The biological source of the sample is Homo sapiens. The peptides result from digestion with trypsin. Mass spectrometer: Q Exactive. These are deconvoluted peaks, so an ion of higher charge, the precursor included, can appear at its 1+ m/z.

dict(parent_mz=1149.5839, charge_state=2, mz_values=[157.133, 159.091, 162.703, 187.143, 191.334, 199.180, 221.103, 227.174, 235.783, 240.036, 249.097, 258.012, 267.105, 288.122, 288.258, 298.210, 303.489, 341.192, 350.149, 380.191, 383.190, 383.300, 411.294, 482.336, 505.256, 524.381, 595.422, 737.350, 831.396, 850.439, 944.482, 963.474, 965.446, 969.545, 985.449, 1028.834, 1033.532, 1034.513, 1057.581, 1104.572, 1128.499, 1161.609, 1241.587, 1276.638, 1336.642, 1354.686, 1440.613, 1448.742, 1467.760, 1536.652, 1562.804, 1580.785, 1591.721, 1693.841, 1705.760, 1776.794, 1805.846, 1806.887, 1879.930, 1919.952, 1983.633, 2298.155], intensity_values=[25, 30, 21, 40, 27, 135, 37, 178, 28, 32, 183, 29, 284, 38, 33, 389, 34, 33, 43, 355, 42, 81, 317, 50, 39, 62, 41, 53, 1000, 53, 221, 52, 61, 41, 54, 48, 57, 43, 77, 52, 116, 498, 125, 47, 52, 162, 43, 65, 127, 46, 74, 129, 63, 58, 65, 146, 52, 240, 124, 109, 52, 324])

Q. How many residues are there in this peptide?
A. A total of 19 residues.

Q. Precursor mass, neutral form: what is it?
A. Neutral mass = 2 × (m/z − 1.00728) = 2297.153 Da.

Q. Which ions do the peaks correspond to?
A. 831.396 = y7, 380.191 = b3, 2298.155 = prec, 267.105 = b2, 944.482 = y8, 249.097 = b2-H2O, 227.174 = LI internal, 1354.686 = b11, 199.180 = LI-CO internal, 1467.760 = b12, 1241.587 = b10, 1128.499 = b9, 1057.581 = y9, 1448.742 = y12, 965.446 = b8, 737.350 = b6, 850.439 = b7, 159.091 = imm. W

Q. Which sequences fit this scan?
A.
  EHLIDELDYILLPTEGWNK - 0.99

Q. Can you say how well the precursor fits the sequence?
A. That is an error of -2.1 ppm, since the calculated m/z is 1149.5863.

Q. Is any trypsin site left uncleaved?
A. No site was missed.

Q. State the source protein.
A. Ubiquitin carboxyl-terminal hydrolase 15 (USP15, Q9Y4E8), residues 81 to 99.